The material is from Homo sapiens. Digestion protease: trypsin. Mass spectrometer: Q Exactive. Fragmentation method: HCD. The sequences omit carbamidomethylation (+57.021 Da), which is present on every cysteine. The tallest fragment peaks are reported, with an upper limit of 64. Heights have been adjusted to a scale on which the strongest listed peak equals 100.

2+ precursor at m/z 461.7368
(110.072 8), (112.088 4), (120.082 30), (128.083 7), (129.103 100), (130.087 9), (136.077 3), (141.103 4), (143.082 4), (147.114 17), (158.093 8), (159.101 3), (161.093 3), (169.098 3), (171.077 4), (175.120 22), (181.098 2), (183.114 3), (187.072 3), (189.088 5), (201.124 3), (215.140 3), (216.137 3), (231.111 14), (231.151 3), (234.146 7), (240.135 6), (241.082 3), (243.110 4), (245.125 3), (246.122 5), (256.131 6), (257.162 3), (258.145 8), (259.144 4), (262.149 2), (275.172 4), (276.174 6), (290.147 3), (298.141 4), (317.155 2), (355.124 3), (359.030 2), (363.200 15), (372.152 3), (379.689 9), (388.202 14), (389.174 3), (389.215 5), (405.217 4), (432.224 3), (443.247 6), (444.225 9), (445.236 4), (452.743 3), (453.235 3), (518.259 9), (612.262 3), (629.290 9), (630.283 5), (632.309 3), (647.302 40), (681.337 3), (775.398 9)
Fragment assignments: [(120.082, "imm(F)"), (129.103, "y(1)-18"), (130.087, "y(1)-17"), (147.114, "y(1)"), (257.162, "y(2)-18"), (258.145, "y(2)-17"), (259.144, "b(2)-17"), (275.172, "y(2)"), (276.174, "b(2)"), (372.152, "ENQ internal"), (379.689, "y(6)-17^2"), (388.202, "y(6)^2"), (389.215, "y(3)"), (405.217, "b(3)"), (518.259, "y(4)"), (629.290, "y(5)-18"), (647.302, "y(5)"), (775.398, "y(6)")]
Best candidate: FKEENQK, probability 0.99
Formula: C40H63N11O14; Monoisotopic mass: 921.4556 Da; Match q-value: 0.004; Source protein: Bcl-2-associated transcription factor 1 (BCLAF1, Q9NYF8); Location: 675-681; Organism: Homo sapiens; Specificity: one end was not made by the enzyme; Stretches of unproven order: none